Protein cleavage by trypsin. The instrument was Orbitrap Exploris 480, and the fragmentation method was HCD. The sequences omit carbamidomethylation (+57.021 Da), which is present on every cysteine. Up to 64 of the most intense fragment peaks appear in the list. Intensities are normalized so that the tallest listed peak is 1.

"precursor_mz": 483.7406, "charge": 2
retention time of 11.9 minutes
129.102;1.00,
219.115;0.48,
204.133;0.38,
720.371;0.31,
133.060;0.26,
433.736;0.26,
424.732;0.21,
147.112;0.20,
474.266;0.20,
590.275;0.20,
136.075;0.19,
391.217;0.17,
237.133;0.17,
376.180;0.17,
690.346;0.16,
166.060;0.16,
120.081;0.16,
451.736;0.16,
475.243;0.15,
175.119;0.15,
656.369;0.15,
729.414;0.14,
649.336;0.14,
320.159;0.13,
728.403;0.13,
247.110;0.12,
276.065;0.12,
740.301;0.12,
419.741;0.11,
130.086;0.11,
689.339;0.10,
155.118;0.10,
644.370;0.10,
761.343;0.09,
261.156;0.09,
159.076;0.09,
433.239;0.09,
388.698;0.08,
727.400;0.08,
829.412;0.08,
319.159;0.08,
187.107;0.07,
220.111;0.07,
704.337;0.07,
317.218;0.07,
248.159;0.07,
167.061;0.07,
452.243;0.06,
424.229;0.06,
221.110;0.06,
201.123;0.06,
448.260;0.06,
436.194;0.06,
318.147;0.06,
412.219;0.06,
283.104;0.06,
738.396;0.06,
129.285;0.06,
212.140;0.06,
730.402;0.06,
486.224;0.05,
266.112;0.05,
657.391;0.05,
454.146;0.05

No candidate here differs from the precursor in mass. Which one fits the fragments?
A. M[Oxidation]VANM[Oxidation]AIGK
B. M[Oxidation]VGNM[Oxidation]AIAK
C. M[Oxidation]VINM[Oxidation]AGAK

The answer is A. Matched b and y ions: 7 for A, 3 for B and 3 for C.

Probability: 99%
Matched peaks: 129.10: y1-18 | 130.09: y1-17 | 147.11: y1 | 187.11: y2-17 | 204.13: y2 | 219.12: a2 | 247.11: b2 | 317.22: y3 | 318.15: b3 | 649.34: y6 | 656.37: y7-64 | 720.37: y7